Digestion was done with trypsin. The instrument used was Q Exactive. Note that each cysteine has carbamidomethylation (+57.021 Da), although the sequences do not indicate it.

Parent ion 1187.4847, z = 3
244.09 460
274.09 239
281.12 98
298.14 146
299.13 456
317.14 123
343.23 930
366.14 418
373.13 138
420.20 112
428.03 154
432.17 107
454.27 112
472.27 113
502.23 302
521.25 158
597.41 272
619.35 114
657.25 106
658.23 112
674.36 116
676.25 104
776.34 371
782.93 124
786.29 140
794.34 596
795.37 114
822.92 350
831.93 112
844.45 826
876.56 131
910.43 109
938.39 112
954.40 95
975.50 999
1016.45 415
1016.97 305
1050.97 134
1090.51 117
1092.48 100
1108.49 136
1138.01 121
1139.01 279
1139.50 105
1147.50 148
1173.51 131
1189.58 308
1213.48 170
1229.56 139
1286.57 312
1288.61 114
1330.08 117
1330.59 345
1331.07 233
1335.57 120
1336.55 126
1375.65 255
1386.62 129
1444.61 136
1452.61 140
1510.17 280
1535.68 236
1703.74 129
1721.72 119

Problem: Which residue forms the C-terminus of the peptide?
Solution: Lysine, symbol K.

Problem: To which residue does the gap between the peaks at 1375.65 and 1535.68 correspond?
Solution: The gap is 160.03, which matches cysteine (C) with carbamidomethylation, residue mass 160.03.

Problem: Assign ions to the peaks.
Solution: [(244.09, "QD internal"), (299.13, "b(4)-H2O"), (317.14, "b(4)"), (343.23, "y(3)"), (432.17, "TSQD internal"), (454.27, "y(4)-H2O"), (472.27, "y(4)"), (502.23, "PQFE internal"), (619.35, "y(5)"), (657.25, "b(7)-H2O"), (658.23, "b(7)-NH3"), (786.29, "b(8)-H2O"), (844.45, "y(7)"), (910.43, "y(16)++"), (975.50, "y(8)"), (1016.45, "y(18)++"), (1050.97, "y(19)-H3PO4++"), (1090.51, "y(9)"), (1108.49, "y(20)-H3PO4++"), (1213.48, "y(21)-NH3++"), (1229.56, "y(22)-H3PO4++"), (1286.57, "y(24)-H3PO4++"), (1288.61, "y(11)"), (1330.08, "y(25)-H3PO4++"), (1330.59, "y(25)-H3PO4++ M+1"), (1335.57, "y(24)++"), (1375.65, "y(12)"), (1535.68, "y(13)")]

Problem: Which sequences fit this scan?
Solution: GATSQDDESGGIEDS[Phospho]PDRGACSTPDMPQFEPVK
Conf.: 99%

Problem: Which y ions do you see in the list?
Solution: y3, y4, y5, y7, y8, y9, y11, y12, y13, y16, y18 and y24.

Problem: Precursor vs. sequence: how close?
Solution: The expected m/z is 1187.4870, making the error -2.0 ppm.

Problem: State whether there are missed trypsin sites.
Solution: Total missed: 1 (after R18).